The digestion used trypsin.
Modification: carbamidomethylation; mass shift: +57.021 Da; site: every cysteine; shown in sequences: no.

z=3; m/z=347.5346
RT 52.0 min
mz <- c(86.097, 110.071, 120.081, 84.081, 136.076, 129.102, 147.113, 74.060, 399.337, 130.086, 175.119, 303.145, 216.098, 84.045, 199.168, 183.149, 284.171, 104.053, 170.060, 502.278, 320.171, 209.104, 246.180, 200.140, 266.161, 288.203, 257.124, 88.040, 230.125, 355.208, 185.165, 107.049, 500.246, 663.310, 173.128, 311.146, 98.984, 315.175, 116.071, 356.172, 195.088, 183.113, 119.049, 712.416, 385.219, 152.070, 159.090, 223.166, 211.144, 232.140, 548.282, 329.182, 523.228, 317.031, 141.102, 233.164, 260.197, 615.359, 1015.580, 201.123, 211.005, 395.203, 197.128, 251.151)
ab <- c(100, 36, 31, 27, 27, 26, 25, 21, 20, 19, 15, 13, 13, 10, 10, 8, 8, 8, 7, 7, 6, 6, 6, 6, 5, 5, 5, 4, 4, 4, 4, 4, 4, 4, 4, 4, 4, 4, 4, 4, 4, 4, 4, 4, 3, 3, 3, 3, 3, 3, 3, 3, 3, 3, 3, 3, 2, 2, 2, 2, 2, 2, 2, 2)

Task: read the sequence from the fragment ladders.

With a charge of 3+, the precursor at m/z 347.5346 amounts to 1039.582 Da as a neutral molecule.

y ions, from the C-terminus, starting at water plus a proton (19.018):
y1 147.113: +128.095 = K
y2 284.171: +137.058 = H
y3 355.208: +71.037 = A
y4 502.278: +147.070 = F
y5 615.359: +113.081 = L/I
y6 712.416: +97.057 = P
Delta (MH+ - last y): 328.17 = a stretch of undetermined residues

b fragments, read from the N-terminus, starting with one proton (1.007):
b2 216.098: +215.091 = possibly N + T, or Q + S (order not shown)
b3 329.182: +113.084 = L/I

These steps get as far as [gap 215.091]LPLFAHK, leaving the gaps open. L = Leu or Ile.

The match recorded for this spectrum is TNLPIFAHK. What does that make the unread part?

- TN: calculated 215.091, observed 215.091
Calculated mass 1039.581 Da; observed 1039.582 Da.

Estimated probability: 99%
Ions assigned:
147.113	y1+
74.060	y1++
284.171	y2+
355.208	y3+
502.278	y4+
615.359	y5+
712.416	y6+
216.098	b2+
329.182	b3+
129.102	y1-H2O+
130.086	y1-NH3+
266.161	y2-H2O+
183.149	internal LP-CO
209.104	internal AH
211.144	internal LP
356.172	internal FAH
84.081	imm(K-NH3)
86.097	imm(L/I)
110.071	imm(H)
120.081	imm(F)